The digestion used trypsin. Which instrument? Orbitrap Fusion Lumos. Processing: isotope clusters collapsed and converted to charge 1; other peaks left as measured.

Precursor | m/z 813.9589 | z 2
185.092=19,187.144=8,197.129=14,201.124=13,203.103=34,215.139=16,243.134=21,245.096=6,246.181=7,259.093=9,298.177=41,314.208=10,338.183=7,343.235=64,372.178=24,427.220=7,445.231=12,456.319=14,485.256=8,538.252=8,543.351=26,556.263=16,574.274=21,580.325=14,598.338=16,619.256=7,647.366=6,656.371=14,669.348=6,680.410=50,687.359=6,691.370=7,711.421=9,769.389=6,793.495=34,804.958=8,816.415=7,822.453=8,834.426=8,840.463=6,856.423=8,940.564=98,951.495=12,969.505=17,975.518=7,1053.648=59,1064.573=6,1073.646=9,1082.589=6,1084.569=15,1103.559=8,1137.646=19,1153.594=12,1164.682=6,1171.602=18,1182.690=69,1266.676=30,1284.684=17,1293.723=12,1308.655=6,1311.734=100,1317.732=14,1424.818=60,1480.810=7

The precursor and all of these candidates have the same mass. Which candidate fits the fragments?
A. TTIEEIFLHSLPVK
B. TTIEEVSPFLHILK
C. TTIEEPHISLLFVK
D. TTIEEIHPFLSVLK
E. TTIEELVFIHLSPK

(A)
The b and y ion matches total 22 for A, 9 for B, 11 for C, 11 for D and 11 for E.

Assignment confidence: secure, 99%
Explained peaks: 246.181 [y2] | 343.235 [y3] | 456.319 [y4] | 543.351 [y5] | 680.410 [y6] | 793.495 [y7] | 940.564 [y8] | 1053.648 [y9] | 1182.690 [y10] | 1311.734 [y11] | 656.371 [y11++] | 1424.818 [y12] | 203.103 [b2] | 445.231 [b4] | 574.274 [b5] | 687.359 [b6] | 834.426 [b7] | 1084.569 [b9] | 1171.602 [b10] | 1284.684 [b11] | 691.370 [b12++] | 1480.810 [b13] | 1164.682 [y10-H2O] | 1293.723 [y11-H2O] | 647.366 [y11-H2O++] | 185.092 [b2-H2O] | 298.177 [b3-H2O] | 427.220 [b4-H2O] | 556.263 [b5-H2O] | 669.348 [b6-H2O] | 816.415 [b7-H2O] | 1153.594 [b10-H2O] | 1266.676 [b11-H2O] | 804.958 [p-H2O++] | 187.144 [TI-CO internal] | 197.129 [PV internal] | 201.124 [SL internal] | 215.139 [TI internal] | 243.134 [IE internal] | 259.093 [EE internal] | 338.183 [LHS internal] | 372.178 [IEE internal] | 485.256 [FLHS internal]